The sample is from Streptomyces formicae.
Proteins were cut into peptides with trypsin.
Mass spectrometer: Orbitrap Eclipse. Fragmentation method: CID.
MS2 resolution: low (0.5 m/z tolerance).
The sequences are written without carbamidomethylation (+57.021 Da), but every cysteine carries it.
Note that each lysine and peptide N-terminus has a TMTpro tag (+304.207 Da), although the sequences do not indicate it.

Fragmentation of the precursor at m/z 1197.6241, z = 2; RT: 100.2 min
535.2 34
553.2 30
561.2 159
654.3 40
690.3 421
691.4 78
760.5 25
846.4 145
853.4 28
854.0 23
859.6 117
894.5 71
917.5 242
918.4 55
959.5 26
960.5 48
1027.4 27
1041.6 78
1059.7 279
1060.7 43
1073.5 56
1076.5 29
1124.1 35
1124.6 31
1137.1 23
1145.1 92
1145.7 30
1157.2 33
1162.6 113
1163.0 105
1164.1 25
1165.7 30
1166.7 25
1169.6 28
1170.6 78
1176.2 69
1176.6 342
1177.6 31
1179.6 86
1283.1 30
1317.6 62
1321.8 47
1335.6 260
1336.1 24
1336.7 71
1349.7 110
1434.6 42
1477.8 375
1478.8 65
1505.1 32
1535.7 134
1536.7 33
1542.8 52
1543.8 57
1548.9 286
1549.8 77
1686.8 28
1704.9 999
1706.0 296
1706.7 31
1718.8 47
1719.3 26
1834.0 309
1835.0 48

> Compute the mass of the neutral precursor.
Computed: 2393.234 Da. Method: (m/z − 1.00728) × 2.

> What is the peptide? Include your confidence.
VLDGAVTVFDGVAGVEPQSET (firm, 99%)

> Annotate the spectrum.
561.2: y(5)
690.3: y(6)
846.4: y(8)
917.5: y(9)
1073.5: y(11)
1335.6: y(13)
1434.6: y(14)
1535.7: y(15)
760.5: b(5)
859.6: b(6)
960.5: b(7)
1059.7: b(8)
1321.8: b(10)
1477.8: b(12)
1548.9: b(13)
1704.9: b(15)
1834.0: b(16)
1170.6: y(12)-H2O
1317.6: y(13)-H2O
1041.6: b(8)-H2O
691.4: y(6)+i
918.4: y(9)+i
1060.7: b(8)+i
1478.8: b(12)+i
1536.7: y(15)+i
1549.8: b(13)+i
1835.0: b(16)+i

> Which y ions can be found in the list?
y5, y6, y8, y9, y11, y13, y14 and y15.

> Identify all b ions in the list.
b5, b6, b7, b8, b10, b12, b13, b15 and b16.